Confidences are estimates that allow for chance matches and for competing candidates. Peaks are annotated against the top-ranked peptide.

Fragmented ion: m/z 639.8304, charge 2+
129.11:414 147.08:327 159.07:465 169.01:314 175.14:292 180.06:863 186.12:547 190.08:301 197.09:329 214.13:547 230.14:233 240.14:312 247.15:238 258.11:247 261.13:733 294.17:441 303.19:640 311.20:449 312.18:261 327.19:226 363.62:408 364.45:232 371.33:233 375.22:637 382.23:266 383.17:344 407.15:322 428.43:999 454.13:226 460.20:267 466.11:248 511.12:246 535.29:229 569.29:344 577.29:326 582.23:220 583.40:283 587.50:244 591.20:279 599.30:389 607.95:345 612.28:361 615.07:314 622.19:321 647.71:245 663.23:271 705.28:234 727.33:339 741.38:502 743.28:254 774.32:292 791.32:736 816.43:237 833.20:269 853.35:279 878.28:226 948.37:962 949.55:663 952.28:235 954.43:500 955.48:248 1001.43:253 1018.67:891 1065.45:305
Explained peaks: y1 147.08, y2 294.17, y3 407.15, y4 535.29, y5 663.23, y6 791.32, y8 1018.67, y9^2 583.40, b2 261.13, b3 375.22, y1-H2O 129.11, y6-NH3 774.32, a4 460.20
Sequence: LM[+15.9949]NIQQQLM[+15.9949]K
Certainty: almost certain, 99%
Elemental formula: C53H95N15O17S2; Calculated monoisotopic mass: 1277.6472 Da; Error: -0.7 ppm; Matched intensity: 24%; Cleavages seen: 9 of 9; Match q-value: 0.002; Protein's organism: Homo sapiens; Order not shown by the fragments: none

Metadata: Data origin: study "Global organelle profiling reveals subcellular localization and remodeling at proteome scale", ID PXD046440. The study covers Homo sapiens and Human coronavirus OC43. Recorded for this sample: strain: HEK293; material: cells. Protease: trypsin. Acquisition: HCD on Orbitrap Fusion Lumos. Low-resolution MS/MS; allow 0.5 m/z on fragment masses.